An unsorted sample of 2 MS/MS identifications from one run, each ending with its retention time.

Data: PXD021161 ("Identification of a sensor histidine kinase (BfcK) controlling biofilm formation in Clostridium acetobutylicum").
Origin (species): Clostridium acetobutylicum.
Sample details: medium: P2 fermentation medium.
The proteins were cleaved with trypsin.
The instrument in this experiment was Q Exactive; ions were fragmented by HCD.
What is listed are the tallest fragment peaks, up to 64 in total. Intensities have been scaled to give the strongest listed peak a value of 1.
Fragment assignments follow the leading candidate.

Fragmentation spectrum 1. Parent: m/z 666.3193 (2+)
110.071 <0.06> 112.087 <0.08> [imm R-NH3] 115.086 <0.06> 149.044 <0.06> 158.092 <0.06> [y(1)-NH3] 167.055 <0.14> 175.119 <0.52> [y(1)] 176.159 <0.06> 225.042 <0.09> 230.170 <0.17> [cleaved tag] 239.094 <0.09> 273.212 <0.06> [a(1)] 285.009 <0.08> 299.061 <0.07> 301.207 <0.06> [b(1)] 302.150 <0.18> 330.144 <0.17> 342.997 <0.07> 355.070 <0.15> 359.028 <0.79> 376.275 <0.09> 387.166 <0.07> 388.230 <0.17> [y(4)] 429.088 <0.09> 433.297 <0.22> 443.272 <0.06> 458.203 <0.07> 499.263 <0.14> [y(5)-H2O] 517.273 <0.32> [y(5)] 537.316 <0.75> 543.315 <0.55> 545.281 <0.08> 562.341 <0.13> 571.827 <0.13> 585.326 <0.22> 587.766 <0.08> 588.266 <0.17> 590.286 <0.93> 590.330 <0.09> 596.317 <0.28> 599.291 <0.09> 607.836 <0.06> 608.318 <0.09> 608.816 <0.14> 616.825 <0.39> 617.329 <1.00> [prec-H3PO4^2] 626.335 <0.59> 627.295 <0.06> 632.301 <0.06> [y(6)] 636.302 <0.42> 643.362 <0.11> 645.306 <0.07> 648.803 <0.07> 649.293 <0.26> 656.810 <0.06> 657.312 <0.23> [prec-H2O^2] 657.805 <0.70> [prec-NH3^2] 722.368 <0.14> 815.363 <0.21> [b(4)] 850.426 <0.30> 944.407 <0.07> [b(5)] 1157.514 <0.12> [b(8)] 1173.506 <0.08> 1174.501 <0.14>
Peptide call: [TMT6plex]-AY[Phospho]RDEAAAR
Confidence: 99%
Other contenders: none in contention
Retention time: 9.9 min

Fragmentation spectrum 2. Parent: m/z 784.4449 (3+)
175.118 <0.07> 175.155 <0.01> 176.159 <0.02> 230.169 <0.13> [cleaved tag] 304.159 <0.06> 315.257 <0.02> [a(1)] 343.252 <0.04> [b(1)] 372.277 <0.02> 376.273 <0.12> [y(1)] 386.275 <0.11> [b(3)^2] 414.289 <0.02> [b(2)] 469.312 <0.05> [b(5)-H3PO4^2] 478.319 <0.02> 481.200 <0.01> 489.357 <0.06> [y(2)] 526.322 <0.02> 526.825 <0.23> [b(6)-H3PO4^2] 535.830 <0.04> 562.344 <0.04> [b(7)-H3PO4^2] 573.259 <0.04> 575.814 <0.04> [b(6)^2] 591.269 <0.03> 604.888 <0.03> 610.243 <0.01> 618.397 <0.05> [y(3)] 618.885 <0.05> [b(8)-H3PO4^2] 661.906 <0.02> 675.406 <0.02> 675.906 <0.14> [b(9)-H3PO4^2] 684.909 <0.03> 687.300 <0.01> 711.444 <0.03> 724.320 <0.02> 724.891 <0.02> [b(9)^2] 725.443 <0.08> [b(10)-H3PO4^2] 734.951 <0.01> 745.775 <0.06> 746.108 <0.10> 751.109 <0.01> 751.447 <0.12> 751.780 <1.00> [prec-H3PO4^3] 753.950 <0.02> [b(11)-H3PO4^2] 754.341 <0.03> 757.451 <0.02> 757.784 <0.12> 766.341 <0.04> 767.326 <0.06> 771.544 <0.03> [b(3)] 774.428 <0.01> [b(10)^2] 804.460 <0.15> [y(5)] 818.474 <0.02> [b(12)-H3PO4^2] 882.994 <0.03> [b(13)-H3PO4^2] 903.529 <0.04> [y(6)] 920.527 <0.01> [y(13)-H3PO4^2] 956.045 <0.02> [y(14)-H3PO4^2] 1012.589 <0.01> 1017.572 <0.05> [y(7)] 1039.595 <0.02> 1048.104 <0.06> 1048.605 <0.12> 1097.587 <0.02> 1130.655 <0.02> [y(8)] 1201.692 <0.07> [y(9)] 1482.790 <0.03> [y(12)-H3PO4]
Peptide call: [TMT6plex]-IAK[TMT6plex]PS[Phospho]DALNVGEEIK[TMT6plex]
Confidence: 99%
Other contenders: none in contention
Retention time: 44.4 min